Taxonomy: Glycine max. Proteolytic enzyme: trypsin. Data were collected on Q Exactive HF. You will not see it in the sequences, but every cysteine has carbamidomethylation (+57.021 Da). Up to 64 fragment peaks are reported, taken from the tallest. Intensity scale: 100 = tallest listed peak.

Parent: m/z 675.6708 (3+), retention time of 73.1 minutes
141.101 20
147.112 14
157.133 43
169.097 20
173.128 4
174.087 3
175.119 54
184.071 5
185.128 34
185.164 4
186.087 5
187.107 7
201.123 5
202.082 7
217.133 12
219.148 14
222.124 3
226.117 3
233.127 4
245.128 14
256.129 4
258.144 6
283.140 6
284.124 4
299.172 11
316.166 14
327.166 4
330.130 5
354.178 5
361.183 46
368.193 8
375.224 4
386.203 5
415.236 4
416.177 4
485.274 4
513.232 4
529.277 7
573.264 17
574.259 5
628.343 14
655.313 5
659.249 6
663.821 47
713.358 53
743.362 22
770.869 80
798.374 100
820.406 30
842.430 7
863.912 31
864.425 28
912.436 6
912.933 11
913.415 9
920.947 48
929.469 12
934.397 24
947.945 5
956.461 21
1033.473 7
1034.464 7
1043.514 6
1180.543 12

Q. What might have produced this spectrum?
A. LANSVDVGSLRDPQPDADR
Est. probability: 0.99

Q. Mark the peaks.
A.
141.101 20 ?
147.112 14 ?
157.133 43 a2
169.097 20 int SV-H2O
173.128 4 int SL-CO
174.087 3 int NS-CO
175.119 54 y1
184.071 5 int NS-H2O
185.128 34 b2
185.164 4 ?
186.087 5 int AN
187.107 7 int SV
201.123 5 int SL
202.082 7 int NS
217.133 12 ?
219.148 14 ?
222.124 3 ?
226.117 3 int PQ
233.127 4 ?
245.128 14 ?
256.129 4 ?
258.144 6 int GSL
283.140 6 ?
284.124 4 int PDA
299.172 11 b3
316.166 14 ?
327.166 4 ?
330.130 5 ?
354.178 5 ?
361.183 46 y3
368.193 8 b4-H2O
375.224 4 ?
386.203 5 b4
415.236 4 ?
416.177 4 int NSVD
485.274 4 b5
513.232 4 ?
529.277 7 ?
573.264 17 y5
574.259 5 ?
628.343 14 ?
655.313 5 y12-NH3++
659.249 6 ?
663.821 47 y12++
713.358 53 y13++
743.362 22 ?
770.869 80 y14++
798.374 100 y7
820.406 30 y15++
842.430 7 ?
863.912 31 y16++
864.425 28 ?
912.436 6 y17-NH3++
912.933 11 y17-NH3++ 13C
913.415 9 ?
920.947 48 y17++
929.469 12 ?
934.397 24 ?
947.945 5 y18-NH3++
956.461 21 y18++
1033.473 7 ?
1034.464 7 ?
1043.514 6 ?
1180.543 12 ?

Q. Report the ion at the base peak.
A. The annotation at m/z 798.374 is y7, which stands for the last 7 residues (PQPDADR), charge 1+.

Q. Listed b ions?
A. b2, b3, b4 and b5.

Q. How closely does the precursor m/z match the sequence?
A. Referenced to the computed m/z of 675.6714, the error is -0.9 ppm.

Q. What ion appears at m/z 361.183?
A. Identity of m/z 361.183: y3 - the last 3 residues (ADR), charge 1+.